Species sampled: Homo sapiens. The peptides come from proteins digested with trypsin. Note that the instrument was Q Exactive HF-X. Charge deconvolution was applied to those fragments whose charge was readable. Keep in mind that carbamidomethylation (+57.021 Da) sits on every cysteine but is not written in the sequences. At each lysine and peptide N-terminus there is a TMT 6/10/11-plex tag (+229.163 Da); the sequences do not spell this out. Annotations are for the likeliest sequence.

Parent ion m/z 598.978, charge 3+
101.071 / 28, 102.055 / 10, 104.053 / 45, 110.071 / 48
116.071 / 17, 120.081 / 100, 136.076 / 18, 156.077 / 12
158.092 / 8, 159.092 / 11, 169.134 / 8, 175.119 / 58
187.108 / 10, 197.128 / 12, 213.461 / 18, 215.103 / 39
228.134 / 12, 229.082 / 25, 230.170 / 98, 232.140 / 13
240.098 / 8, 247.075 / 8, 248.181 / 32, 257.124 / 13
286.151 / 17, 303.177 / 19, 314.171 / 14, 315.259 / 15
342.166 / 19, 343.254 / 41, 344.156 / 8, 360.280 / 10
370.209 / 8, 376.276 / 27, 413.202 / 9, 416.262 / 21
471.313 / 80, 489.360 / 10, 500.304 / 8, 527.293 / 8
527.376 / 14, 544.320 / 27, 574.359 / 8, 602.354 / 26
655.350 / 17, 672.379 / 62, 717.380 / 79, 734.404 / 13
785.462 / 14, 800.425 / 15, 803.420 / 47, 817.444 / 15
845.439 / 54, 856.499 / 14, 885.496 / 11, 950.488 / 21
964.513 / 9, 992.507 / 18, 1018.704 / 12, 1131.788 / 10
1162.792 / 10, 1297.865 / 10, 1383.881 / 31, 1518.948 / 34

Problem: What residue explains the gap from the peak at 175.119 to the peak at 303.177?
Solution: Gap 128.058: glutamine (Q), residue mass 128.059.

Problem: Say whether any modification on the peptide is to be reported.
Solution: No modifications to list.

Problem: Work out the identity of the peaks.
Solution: 175.12 y1, 303.18 y2, 416.26 y3, 544.32 y4, 672.38 y5, 803.42 y6, 950.49 y7, 343.25 b1, 471.31 b2, 602.35 b3, 717.38 b4, 845.44 b5, 992.51 b6, 158.09 y1-NH3, 286.15 y2-NH3, 527.29 y4-NH3, 655.35 y5-NH3, 315.26 a1, 574.36 a3, 817.44 a5, 964.51 a6, 247.08 internal MD, 257.12 internal QQ, 370.21 internal QQL, 101.07 imm Q, 104.05 imm M, 120.08 imm F, 230.17 whole tag

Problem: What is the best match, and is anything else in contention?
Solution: IQMDQFMQQLQR
Assignment confidence: firm, 99%

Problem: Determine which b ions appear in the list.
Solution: b1, b2, b3, b4, b5 and b6.

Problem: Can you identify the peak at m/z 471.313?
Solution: For m/z 471.313, the assignment is b2: the first 2 residues (IQ), charge 1+.

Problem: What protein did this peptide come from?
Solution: Laminin subunit gamma-2 (LAMC2, Q13753), residues 618 to 629.